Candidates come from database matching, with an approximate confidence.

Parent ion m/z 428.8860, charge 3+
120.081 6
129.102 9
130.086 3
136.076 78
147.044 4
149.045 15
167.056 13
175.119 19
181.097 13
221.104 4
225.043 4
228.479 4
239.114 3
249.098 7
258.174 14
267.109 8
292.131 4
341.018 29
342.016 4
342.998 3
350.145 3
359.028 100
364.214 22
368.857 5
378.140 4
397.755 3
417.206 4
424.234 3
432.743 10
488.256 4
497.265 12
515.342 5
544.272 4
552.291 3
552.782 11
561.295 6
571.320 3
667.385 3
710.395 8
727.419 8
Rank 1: YQEHPDLARR
P(correct): 0.99
Mods: none; Chemical formula: C55H85N19O17; Precursor error: -0.7 ppm; Explained intensity: 49%; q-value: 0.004; Species: Homo sapiens; Neutral mass: 1283.636 Da; Specificity: one end was not made by the enzyme; Order not fixed by the main ion series: P5-D6, L7-R9
Peak labels: 136.076 Imm-Y, 175.119 y1, 239.114 int. EH-CO, 249.098 int. EH-H2O, 258.174 y4(2+), 267.109 int. EH, 292.131 b2, 350.145 int. HPD, 364.214 y6(2+), 424.234 y7-NH3(2+), 432.743 y7(2+), 488.256 y8-H2O(2+), 497.265 y8(2+), 515.342 y4, 552.291 y9-H2O(2+), 552.782 y9-NH3(2+), 561.295 y9(2+), 710.395 y6-NH3, 727.419 y6

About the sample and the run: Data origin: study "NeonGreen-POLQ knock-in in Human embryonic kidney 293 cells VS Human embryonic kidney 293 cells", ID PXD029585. The specimen is from Homo sapiens. Recorded for this sample: strain: HEK-293T; material: nuclear extract; extract: mNeonGreen-Trap immunoprecipitation. The enzyme used for digestion was trypsin. The mass spectrometer used was Orbitrap Exploris 480, with HCD as the fragmentation method.